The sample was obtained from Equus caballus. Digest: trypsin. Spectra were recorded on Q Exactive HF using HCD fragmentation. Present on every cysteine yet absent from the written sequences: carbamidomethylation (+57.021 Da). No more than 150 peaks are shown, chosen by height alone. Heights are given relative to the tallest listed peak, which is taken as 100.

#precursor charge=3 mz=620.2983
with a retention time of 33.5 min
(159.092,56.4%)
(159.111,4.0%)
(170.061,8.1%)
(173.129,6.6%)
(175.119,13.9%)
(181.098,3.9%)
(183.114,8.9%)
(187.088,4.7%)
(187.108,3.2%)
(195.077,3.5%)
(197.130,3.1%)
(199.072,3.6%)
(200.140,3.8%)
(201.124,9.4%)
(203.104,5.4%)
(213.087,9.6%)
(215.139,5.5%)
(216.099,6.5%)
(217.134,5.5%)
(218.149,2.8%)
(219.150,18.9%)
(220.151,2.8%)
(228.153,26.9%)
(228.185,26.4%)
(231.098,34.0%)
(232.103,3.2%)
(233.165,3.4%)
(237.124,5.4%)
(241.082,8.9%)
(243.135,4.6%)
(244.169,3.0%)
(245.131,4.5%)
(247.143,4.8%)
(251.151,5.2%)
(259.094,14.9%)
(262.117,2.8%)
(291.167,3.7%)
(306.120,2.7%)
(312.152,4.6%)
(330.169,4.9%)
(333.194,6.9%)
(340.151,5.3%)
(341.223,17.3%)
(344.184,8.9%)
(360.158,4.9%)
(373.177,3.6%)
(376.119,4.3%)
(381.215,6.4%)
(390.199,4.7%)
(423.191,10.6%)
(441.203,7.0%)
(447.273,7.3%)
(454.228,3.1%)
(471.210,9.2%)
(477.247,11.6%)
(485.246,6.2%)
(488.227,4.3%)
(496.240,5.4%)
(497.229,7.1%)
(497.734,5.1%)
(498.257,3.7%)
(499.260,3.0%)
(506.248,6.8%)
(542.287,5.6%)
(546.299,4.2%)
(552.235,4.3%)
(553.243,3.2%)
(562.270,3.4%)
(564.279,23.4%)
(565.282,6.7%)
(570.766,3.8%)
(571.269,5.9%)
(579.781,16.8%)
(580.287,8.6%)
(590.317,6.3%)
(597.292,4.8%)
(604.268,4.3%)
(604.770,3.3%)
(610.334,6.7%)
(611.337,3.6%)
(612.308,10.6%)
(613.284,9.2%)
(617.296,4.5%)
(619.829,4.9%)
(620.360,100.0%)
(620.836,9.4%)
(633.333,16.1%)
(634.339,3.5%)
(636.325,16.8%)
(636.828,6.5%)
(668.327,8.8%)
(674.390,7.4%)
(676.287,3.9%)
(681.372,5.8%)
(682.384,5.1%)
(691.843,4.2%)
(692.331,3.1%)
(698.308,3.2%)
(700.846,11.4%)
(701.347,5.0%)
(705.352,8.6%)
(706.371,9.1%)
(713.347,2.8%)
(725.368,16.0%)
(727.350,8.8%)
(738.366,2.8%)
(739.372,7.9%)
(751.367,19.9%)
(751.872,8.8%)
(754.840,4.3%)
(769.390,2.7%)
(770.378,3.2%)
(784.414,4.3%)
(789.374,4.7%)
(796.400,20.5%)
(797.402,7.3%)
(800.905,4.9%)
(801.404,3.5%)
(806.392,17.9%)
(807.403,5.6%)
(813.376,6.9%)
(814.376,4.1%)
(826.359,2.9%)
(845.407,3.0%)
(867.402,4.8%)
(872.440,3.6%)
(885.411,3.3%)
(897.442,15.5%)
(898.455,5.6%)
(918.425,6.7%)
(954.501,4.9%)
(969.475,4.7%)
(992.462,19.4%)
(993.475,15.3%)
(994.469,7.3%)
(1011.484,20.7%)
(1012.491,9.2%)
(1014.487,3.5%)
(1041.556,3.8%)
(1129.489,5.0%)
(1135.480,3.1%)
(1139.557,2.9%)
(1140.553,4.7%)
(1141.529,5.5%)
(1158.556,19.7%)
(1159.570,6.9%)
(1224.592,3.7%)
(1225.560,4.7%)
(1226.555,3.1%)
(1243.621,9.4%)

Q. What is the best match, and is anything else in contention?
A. EEVTEIFNTYSENRK, 99%

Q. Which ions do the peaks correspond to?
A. [(231.098, "a2"), (232.103, "a2 isotope"), (241.082, "b2-H2O"), (259.094, "b2"), (330.169, "a3"), (340.151, "b3-H2O"), (344.184, "internal TEI"), (441.203, "b4-H2O"), (506.248, "y8++"), (546.299, "y4"), (571.269, "y9-NH3++"), (579.781, "y9++"), (580.287, "y9++ isotope"), (633.333, "y5"), (634.339, "y5 isotope"), (636.325, "y10++"), (636.828, "y10++ isotope"), (691.843, "y11-H2O++"), (692.331, "y11-NH3++"), (700.846, "y11++"), (701.347, "y11++ isotope"), (751.367, "y12++"), (751.872, "y12++ isotope"), (796.400, "y6"), (797.402, "y6 isotope"), (800.905, "y13++"), (801.404, "y13++ isotope"), (897.442, "y7"), (1011.484, "y8"), (1012.491, "y8 isotope"), (1140.553, "y9-H2O"), (1141.529, "y9-NH3"), (1158.556, "y9"), (1159.570, "y9 isotope")]
Probable co-eluting peptide: KEDMILDCELNWHR (3+), giving y1 175.119, y3 498.257, b5 617.296, b7 845.407, y8 1129.489